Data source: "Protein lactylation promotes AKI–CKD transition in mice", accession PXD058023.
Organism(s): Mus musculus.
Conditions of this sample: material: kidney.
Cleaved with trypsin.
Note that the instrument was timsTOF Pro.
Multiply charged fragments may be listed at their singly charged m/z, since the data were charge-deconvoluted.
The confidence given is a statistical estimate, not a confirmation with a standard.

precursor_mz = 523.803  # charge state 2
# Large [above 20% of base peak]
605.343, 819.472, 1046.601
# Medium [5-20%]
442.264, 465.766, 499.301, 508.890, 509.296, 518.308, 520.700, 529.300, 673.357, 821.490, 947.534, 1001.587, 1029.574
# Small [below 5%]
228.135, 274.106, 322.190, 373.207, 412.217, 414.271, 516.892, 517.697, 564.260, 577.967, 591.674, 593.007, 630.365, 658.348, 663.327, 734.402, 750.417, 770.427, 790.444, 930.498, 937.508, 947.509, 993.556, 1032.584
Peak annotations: 322.190: y2; 518.308: y4; 605.343: y5; 819.472: y6; 947.534: y7; 228.135: b2; 442.264: b3; 529.300: b4; 930.498: y7-NH3; 414.271: a3; 1046.601: precursor
Suggested sequence: VQK(+86.04)SPVFR
How sure: strong, 90%
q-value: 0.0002
From protein: DnaJ homolog subfamily A member 3, mitochondrial (Dnaja3, Q99M87)
Position in protein: 333-340
Protein's organism: Mus musculus
Measured neutral mass: 1045.591 Da
Residues the ladder does not order: P5-V6, F7-R8